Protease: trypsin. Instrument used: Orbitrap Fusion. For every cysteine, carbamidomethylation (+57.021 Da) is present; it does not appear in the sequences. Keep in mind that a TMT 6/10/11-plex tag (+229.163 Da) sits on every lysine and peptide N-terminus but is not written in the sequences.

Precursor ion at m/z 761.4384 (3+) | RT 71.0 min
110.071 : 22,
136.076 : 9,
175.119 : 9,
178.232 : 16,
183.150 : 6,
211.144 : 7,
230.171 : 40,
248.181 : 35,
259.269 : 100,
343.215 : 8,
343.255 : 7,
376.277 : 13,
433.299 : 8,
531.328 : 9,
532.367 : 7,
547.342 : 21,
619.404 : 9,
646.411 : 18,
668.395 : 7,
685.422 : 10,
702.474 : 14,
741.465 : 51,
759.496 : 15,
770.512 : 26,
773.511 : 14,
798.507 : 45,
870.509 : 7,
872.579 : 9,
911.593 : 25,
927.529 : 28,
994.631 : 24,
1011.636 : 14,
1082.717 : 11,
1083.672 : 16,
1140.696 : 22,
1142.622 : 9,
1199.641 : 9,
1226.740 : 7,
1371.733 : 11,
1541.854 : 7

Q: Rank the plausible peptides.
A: {"REVAIITAGSQGEPLAALTR": "99%"}

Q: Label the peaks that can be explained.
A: 175.12: y1+, 183.15: int(PL-CO), 211.14: int(PL), 230.17: cleaved tag, 343.22: b4++, 531.33: y5+, 668.40: b4-NH3+, 685.42: b4+, 741.47: y7+, 770.51: a5+, 798.51: b5+, 870.51: y8+, 911.59: b6+, 927.53: y9+, 994.63: b7-H2O+, 1083.67: b8+, 1140.70: b9+, 1142.62: y11+, 1199.64: y12+, 1371.73: y14+, 1541.85: b13+

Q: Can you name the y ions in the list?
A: y1, y5, y7, y8, y9, y11, y12 and y14.

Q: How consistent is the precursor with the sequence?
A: Theoretical m/z = 761.4392, thus error = -1.0 ppm.